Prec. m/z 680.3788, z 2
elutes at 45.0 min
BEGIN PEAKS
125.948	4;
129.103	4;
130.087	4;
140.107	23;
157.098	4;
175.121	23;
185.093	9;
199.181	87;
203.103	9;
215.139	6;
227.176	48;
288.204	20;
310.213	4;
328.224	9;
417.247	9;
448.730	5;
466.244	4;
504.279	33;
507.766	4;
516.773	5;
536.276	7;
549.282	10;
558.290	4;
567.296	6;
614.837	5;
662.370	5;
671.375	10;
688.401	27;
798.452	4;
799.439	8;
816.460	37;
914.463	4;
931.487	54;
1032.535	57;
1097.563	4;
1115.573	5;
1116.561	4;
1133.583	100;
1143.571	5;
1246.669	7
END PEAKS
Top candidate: LLTTDQK[+56.0262]SEIR
Confidence: highly likely
Bonds covered: 10 of 10
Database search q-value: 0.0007
Organism: Homo sapiens
Precursor neutral mass: 1358.743 Da
Residues whose order the peaks leave open: none
Fragment ions: 175.12 -> y1 | 185.09 -> int(TT-H2O) | 199.18 -> a2 | 203.10 -> int(TT) | 215.14 -> int(LT) | 227.18 -> b2 | 288.20 -> y2 | 310.21 -> b3-H2O | 328.22 -> b3 | 417.25 -> y3 | 466.24 -> y7^2 | 504.28 -> y4 | 507.77 -> y8-H2O^2 | 516.77 -> y8^2 | 558.29 -> y9-H2O^2 | 567.30 -> y9^2 | 614.84 -> y10-H2O^2 | 671.38 -> precursor-H2O^2 | 688.40 -> y5 | 798.45 -> y6-H2O | 799.44 -> y6-NH3 | 816.46 -> y6 | 914.46 -> y7-NH3 | 931.49 -> y7 | 1032.54 -> y8 | 1115.57 -> y9-H2O | 1116.56 -> y9-NH3 | 1133.58 -> y9 | 1246.67 -> y10

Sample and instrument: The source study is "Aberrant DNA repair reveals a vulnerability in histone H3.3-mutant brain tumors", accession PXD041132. Organism: Homo sapiens. Sample conditions: strain: U2OS; material: cells (histone gel bands from total extract). Enzymatic digestion was performed using trypsin. Mass spectrometer Q Exactive HF, fragmentation HCD.